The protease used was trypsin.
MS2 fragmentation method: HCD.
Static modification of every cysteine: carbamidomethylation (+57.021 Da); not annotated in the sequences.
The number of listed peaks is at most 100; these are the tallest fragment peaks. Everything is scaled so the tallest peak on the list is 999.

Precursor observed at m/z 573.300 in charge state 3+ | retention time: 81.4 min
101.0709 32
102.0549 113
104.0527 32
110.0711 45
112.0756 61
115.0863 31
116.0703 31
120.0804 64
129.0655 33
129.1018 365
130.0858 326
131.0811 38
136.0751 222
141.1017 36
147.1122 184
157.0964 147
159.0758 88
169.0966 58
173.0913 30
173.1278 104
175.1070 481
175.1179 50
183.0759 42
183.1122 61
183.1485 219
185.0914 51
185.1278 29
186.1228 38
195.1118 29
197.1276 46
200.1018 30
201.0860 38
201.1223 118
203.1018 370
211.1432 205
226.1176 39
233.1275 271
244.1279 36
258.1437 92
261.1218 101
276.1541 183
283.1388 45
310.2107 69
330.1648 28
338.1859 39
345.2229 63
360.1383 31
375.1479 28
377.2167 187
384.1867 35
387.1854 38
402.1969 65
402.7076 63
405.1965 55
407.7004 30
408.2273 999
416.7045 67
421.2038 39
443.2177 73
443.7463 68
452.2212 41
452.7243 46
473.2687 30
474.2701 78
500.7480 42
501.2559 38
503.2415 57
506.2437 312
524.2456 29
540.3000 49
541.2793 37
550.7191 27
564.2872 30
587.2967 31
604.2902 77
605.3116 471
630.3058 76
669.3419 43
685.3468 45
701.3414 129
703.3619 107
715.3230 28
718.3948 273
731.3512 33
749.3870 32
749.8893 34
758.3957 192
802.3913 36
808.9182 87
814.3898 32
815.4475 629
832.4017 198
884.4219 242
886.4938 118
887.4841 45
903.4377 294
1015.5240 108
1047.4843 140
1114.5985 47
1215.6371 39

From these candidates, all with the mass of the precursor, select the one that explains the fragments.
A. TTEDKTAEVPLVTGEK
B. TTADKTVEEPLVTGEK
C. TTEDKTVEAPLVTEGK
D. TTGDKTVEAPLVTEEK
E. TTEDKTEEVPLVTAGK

Choose D, TTGDKTVEAPLVTEEK.

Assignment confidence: 99%
Peak annotations:
- 408.2273: y7^2
- 815.4475: y7
- 175.1070: a2
- 605.3116: y5
- 203.1018: b2
- 129.1018: y1-H2O
- 130.0858: y1-NH3
- 506.2437: y4
- 903.4377: b9
- 718.3948: y6
- 183.1485: internal PL-CO
- 211.1432: internal PL
- 832.4017: b8
- 758.3957: y14^2
- 147.1122: y1
- 276.1541: y2
- 201.1223: internal TV
- 102.0549: imm E
- 1015.5240: y9
- 703.3619: b7
- 173.1278: internal TV-CO
- 258.1437: y2-H2O
- 159.0758: internal TG
- 808.9182: y15^2
- 604.2902: b6
- 443.2177: b9-H2O^2
- 310.2107: internal PLV
- 443.7463: y8^2
- 416.7045: b8^2
- 402.1969: internal TGDK
- 183.1122: internal TV-H2O
- 169.0966: internal AP
- 503.2415: b5
- 405.1965: y3
- 185.0914: b2-H2O
- 540.3000: internal PLVTE
- 1114.5985: y10
- 452.7243: b9^2 iso1
- 685.3468: b7-H2O
- 669.3419: internal PLVTEE
- 500.7480: b10^2
- 183.0759: internal EA-H2O
- 452.2212: b9^2
- 1215.6371: y11
- 387.1854: y3-H2O
- 131.0811: internal TG-CO
- 201.0860: internal EA
- 141.1017: internal AP-CO
- 244.1279: internal DK
- 749.8893: y14-NH3^2
- 749.3870: y14-H2O^2
- 814.3898: b8-H2O
- 587.2967: y5-H2O
- 360.1383: internal TEE
- 173.0913: internal EA-CO
- 407.7004: b8-H2O^2
- 330.1648: internal TVE
- 375.1479: b4